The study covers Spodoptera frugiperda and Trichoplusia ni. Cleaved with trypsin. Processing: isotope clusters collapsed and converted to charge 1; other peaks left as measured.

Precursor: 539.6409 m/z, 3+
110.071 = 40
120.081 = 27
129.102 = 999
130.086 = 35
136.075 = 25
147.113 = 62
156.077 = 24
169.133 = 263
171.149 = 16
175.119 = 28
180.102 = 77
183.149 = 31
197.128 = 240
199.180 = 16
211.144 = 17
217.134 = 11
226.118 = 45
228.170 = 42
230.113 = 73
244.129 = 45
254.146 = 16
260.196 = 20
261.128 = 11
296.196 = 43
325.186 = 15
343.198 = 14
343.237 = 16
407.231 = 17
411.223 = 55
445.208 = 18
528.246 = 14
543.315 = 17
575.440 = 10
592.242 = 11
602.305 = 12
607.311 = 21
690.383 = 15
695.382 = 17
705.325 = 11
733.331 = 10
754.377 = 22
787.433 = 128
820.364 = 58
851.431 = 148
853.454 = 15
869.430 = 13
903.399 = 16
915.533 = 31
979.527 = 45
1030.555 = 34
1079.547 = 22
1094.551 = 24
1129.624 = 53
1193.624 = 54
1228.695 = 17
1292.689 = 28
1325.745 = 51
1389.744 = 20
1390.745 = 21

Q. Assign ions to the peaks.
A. 120.081 -> imm F; 129.102 -> y1-H2O+; 130.086 -> y1-NH3+; 147.113 -> y1+; 211.144 -> b2-NH3+; 228.170 -> b2+; 260.196 -> y2+; 407.231 -> y3+; 543.315 -> y5-CH4SO+; 607.311 -> y5+; 690.383 -> y6-CH4SO+; 754.377 -> y6+; 787.433 -> y7-CH4SO+; 851.431 -> y7+; 915.533 -> y8-CH4SO+; 979.527 -> y8+; 1030.555 -> y9-CH4SO+; 1094.551 -> y9+; 1129.624 -> y10-CH4SO+; 1193.624 -> y10+; 1228.695 -> y11-CH4SO+; 1292.689 -> y11+; 1325.745 -> y12-CH4SO+; 1389.744 -> y12+; 1390.745 -> y12+ 13C

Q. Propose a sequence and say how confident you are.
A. VKPVVDKPFAEM[+15.9949]LK
How sure: 99%
Could also be: none

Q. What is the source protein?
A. Surfeit locus protein 6 homolog (LOC118262390, A0A9R0EET5, Spodoptera frugiperda), residues 114 to 127.

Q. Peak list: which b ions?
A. b2.

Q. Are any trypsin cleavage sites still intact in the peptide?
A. The peptide contains none.

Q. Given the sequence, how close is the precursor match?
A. With a calculated m/z of 539.6409, the error comes to +0.1 ppm.